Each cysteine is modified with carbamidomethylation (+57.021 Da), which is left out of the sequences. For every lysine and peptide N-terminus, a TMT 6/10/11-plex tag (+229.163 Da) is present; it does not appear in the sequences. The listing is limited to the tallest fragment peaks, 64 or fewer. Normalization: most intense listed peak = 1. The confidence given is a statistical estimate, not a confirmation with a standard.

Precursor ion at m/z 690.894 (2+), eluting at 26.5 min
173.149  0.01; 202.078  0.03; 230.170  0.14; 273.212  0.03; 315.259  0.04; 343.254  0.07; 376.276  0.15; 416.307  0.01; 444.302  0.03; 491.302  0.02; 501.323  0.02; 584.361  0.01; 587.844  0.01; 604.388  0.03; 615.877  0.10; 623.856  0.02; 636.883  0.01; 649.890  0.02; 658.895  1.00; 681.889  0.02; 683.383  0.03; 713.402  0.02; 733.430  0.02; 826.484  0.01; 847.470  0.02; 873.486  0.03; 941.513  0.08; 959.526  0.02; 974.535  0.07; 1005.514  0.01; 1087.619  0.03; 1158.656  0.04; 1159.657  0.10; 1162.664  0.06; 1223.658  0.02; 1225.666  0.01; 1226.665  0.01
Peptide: LTGM(ox)ELDK, high
Monoisotopic mass: 1379.7736 Da | Share of listed intensity explained: 76% | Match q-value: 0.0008 | Precursor neutral mass: 1379.773 Da | Residues whose order the peaks leave open: none
Explained peaks:
m/z 658.895: p-CH4SO(2+)
m/z 376.276: y1
m/z 230.170: whole tag
m/z 941.513: b7-CH4SO
m/z 974.535: y7-CH4SO
m/z 343.254: b1
m/z 315.259: a1
m/z 873.486: y6-CH4SO
m/z 604.388: y3
m/z 444.302: b2
m/z 733.430: y4
m/z 713.402: b5-CH4SO
m/z 501.323: b3
m/z 491.302: y2
m/z 681.889: p-H2O(2+)
m/z 826.484: b6-CH4SO
m/z 1005.514: b7
m/z 584.361: b4-CH4SO
m/z 416.307: a2

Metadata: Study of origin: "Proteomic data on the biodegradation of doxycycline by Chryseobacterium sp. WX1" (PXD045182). Organism of origin: Chryseobacterium sp. P567. Experimental condition: strain: WX1; material: cells; time: 24 h; medium: doxycycline degradation medium. The digesting enzyme was trypsin. The spectra come from Orbitrap Exploris 480, and fragmentation was by HCD.